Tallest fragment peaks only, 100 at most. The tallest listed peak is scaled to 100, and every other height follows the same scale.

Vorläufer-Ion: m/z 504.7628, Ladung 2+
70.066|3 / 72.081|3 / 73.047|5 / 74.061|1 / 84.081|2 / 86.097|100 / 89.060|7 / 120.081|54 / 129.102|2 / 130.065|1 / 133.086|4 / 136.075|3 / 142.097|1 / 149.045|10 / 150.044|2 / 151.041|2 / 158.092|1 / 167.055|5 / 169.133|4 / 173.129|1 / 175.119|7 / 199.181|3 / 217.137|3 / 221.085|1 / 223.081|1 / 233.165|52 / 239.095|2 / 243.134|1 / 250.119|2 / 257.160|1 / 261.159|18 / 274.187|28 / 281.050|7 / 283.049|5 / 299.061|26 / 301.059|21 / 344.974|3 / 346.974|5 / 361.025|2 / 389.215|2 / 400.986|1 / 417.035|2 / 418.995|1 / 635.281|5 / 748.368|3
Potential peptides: {"IFIMDDVR": "99%"}
Modified residues: none | Elemental formula: C45H73N11O13S | Explained intensity: 66% | Protein: Homoserine O-acetyltransferase (metA, A0A0B6AIA7) | Species: Priestia megaterium | Observed mass: 1007.511 Da | Stretches of unproven order: I1-F2, M4-D5
Ions assigned: 72.08 imm(V) | 86.10 imm(L/I) | 120.08 imm(F) | 158.09 y1-NH3 | 175.12 y1 | 233.17 a2 | 257.16 y2-NH3 | 261.16 b2 | 274.19 y2 | 389.22 y3 | 635.28 y5 | 748.37 y6

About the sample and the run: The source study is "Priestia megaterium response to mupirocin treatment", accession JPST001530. Species: Priestia megaterium NBRC 15308 = ATCC 14581. The proteins were cleaved with trypsin. Instrument for these spectra: Q Exactive.